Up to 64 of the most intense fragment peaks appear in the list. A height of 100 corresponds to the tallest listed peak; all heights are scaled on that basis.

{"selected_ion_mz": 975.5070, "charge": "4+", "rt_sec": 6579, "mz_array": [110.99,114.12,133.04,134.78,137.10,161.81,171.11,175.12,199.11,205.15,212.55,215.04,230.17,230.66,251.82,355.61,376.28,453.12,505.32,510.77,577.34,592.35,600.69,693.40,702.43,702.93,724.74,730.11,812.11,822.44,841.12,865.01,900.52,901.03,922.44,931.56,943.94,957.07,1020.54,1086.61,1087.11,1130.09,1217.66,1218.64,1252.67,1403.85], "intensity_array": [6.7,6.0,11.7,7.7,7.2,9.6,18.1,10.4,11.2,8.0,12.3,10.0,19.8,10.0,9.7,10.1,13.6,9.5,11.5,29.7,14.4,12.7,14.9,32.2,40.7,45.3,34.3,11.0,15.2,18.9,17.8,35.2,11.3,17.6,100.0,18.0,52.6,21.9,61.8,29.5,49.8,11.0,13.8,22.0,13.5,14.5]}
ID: (tmt)-K(tmt)SAADK(tmt)DPIDALSGDFDSC(cam)PTPTETSEK(tmt) (99%)
Formula: C156[13C]16H276N36[15N]4O59S; Calculated mass: 3897.9965 Da; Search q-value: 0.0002; Source protein: Calpastatin (CAST, A0ABI7WUM1); Location: 728-755; Taxon: Felis catus; Order not fixed by the main ion series: K1-D5, K6-D7, P8-D10, S13-D15, F16-D17, P20-T21, P22-T23
Interpreted peaks: 133.04 is imm(C(cam)), 171.11 is internal PT-CO, 199.11 is internal PT, 230.17 is intact tag, 376.28 is y(1), 505.32 is y(2), 510.77 is y(7)²⁺, 592.35 is y(3), 600.69 is b(11)³⁺, 693.40 is y(4), 702.43 is b(7)²⁺, 702.93 is b(7)²⁺ 13C, 724.74 is b(15)³⁺, 812.11 is b(17)³⁺, 822.44 is y(5), 841.12 is b(18)³⁺, 865.01 is b(10)²⁺, 900.52 is b(11)²⁺, 901.03 is b(11)²⁺ 13C, 931.56 is b(5), 957.07 is b(12)²⁺, 1020.54 is y(7), 1086.61 is b(15)²⁺, 1087.11 is b(15)²⁺ 13C, 1217.66 is b(17)²⁺, 1218.64 is y(9), 1252.67 is b(18)-NH3²⁺, 1403.85 is b(7)

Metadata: Material from Felis catus was analysed. The sample: material: kidney medulla. Digested with trypsin. Source instrument: Orbitrap Fusion Lumos.